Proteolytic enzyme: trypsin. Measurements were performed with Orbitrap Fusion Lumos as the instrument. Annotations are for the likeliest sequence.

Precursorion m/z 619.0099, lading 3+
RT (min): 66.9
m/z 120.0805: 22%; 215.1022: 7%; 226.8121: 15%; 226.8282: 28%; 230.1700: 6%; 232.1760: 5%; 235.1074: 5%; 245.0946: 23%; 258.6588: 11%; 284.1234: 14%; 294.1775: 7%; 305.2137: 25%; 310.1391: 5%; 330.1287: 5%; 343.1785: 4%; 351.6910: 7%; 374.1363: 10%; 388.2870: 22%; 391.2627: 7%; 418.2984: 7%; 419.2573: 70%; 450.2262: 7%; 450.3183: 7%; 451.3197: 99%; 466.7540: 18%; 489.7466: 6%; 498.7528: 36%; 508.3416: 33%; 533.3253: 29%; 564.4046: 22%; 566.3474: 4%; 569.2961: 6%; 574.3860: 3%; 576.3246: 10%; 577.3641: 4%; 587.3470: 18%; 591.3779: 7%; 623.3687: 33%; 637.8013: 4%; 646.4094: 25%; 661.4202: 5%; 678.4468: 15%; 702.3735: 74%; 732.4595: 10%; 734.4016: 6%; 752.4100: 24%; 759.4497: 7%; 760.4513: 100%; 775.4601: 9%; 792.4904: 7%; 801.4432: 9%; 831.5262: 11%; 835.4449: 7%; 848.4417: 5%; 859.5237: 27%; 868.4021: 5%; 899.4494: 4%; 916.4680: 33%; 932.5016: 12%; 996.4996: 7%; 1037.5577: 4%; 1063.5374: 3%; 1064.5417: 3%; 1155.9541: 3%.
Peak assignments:
mz,ion
451.3197,y1 +K[TMTpro]
508.3416,y2 +G
623.3687,y3 +D
752.4100,y4 +E
899.4494,y5 +M[Oxidation]
450.2262,y5^2+
996.4996,y6 +P
498.7528,y6^2+
418.2984,b1 +[TMTpro]-L
533.3253,b2 +D
646.4094,b3 +L
760.4513,b4 +N
859.5237,b5 +V
734.4016,y4-H2O
835.4449,y5-CH4SO
932.5016,y6-CH4SO
466.7540,y6-CH4SO^2+
489.7466,y6-H2O^2+
732.4595,a4
831.5262,a5
245.0946,int(PM[Oxidation])
374.1363,int(PM[Oxidation]E)
305.2137,whole tag
ID: [TMTpro]-LDLNVPM[Oxidation]EDGK[TMTpro]
Reliability: moderate
Other contenders: [TMTpro]-LDLNVPM[Oxidation]EN[Deamidated]GK[TMTpro] [very weak]
Observed mass: 1854.008 Da
Probable second peptide in the scan: [TMTpro]-NPADVDFNNLK[TMTpro] [z=3] - y2 564.4046, b3 587.3470, y3 678.4468, b4 702.3735, y4 792.4904, b5 801.4432, b6 916.4680, b7 1063.5374